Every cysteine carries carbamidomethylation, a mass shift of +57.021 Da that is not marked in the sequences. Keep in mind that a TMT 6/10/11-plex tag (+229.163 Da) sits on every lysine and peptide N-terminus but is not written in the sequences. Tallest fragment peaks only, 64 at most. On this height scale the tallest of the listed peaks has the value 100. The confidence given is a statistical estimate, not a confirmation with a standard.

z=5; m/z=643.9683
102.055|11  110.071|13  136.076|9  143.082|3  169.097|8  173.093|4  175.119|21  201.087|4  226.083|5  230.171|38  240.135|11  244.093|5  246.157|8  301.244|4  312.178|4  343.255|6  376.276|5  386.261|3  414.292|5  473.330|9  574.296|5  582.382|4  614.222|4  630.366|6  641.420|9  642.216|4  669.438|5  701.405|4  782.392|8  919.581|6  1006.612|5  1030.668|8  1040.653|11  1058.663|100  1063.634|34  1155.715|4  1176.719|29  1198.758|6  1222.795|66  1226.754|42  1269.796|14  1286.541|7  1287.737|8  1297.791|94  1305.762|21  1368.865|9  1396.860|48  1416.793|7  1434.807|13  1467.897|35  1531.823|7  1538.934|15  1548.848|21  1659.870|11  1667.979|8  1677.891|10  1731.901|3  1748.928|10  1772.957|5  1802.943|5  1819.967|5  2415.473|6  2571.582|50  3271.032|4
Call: LASEAKPAAVAAENEEIGSHIKHR 99%
Calculated monoisotopic mass: 3214.8031 Da | Mass error: +0.6 ppm | Matched intensity: 78% | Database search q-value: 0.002 | Protein: Talin-1 (TLN1, Q9Y490) | Residues: 1896-1919 | Residues whose order the peaks leave open: S3-E4, H20-I21
Fragment ions: 1058.663 [b6]; 1297.791 [b9]; 1396.860 [b10]; 1226.754 [b8]; 230.171 [tag ion]; 1467.897 [b11]; 1063.634 [y7]; 1176.719 [y8]; 1548.848 [y11]; 1305.762 [y9]; 175.119 [y1]; 1538.934 [b12]; 1269.796 [a9]; 110.071 [H immonium]; 1434.807 [y10]; 240.135 [int(PAA)]; 102.055 [E immonium]; 1659.870 [y12-18]; 1040.653 [b6-18]; 1748.928 [y13]; 1677.891 [y12]; 1368.865 [a10]; 473.330 [a3]; 1030.668 [a6]; 1667.979 [b13]; 169.097 [int(PA)]; 1416.793 [y10-18]; 1531.823 [y11-17]; 919.581 [y5]; 630.366 [b4]; 343.255 [b1]; 1198.758 [a8]; 244.093 [int(EN)]; 226.083 [int(EN-18)]; 669.438 [y3]; 414.292 [b2]; 1819.967 [y14]; 1006.612 [y6]; 1802.943 [y14-17]; 201.087 [int(EA)]; 173.093 [int(EA-28)]; 312.178 [y2]; 1155.715 [b7]; 701.405 [b5]; 143.082 [int(AA)]; 1731.901 [y13-17]

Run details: The sample comes from Homo sapiens. The sample: strain: iPSC line with NKX2-1 GFP and SFTPC tdTomato reporters; material: iPSC-derived alveolar epithelial type 2 cells; genotype: doxycycline-inducible KRAS G12D in AAVS1; extract: whole proteome; tmt mix: doxycycline vs vehicle. Protease: trypsin. MS instrument: Q Exactive HF-X. Multiply charged fragments may be listed at their singly charged m/z, since the data were charge-deconvoluted.